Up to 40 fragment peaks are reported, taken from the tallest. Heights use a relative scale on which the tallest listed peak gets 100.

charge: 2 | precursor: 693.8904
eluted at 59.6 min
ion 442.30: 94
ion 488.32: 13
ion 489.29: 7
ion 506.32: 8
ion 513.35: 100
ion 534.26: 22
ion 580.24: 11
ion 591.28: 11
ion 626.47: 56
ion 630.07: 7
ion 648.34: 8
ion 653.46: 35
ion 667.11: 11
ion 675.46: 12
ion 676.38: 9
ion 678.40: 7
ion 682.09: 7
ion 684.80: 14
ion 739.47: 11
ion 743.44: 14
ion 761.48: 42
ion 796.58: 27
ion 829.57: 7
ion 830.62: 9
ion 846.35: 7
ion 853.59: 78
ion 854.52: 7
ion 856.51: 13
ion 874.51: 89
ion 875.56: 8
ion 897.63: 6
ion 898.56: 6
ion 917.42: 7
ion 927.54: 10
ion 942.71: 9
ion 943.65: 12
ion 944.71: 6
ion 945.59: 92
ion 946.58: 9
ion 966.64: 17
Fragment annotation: 442.30 [y(4)] | 513.35 [y(5) +A] | 626.47 [y(6) +I] | 739.47 [y(7) +L] | 796.58 [y(8) +G] | 853.59 [y(9) +G] | 966.64 [y(10) +L] | 630.07 [y(12)²⁺ +EY] | 534.26 [b(5)] | 591.28 [b(6) +G] | 648.34 [b(7) +G] | 761.48 [b(8) +L] | 874.51 [b(9) +I] | 945.59 [b(10) +A] | 743.44 [b(8)-H2O] | 856.51 [b(9)-H2O] | 927.54 [b(10)-H2O] | 506.32 [a(5)] | 684.80 [parent-H2O²⁺] | 854.52 [y(9) 13C] | 875.56 [b(9) 13C] | 946.58 [b(10) 13C]
Sequences that fit:
- GAEYLGGLIAPGLR | 99%
Mods: none | Elemental formula: C63H103N17O18 | Calculated monoisotopic mass: 1385.7667 Da | Mass error: -0.3 ppm | Matched intensity: 80% | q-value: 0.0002 | Precursor neutral mass: 1385.766 Da | Residues the ladder does not order: G1-A2, E3-Y4, P11-R14

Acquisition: Conditions of this sample: run type: fraction series; organism: Methanosaeta and Candidatus Velamenicoccus archaeovorus (enrichment culture); material: cells; medium: methanogenic medium with limonene as carbon source; extract: 10 000 S pellet (10kS cells); fraction: gel slice 02. Digested with trypsin. Acquisition: CID on LTQ Orbitrap Velos. The fragment scans are low resolution (about ±0.5 m/z).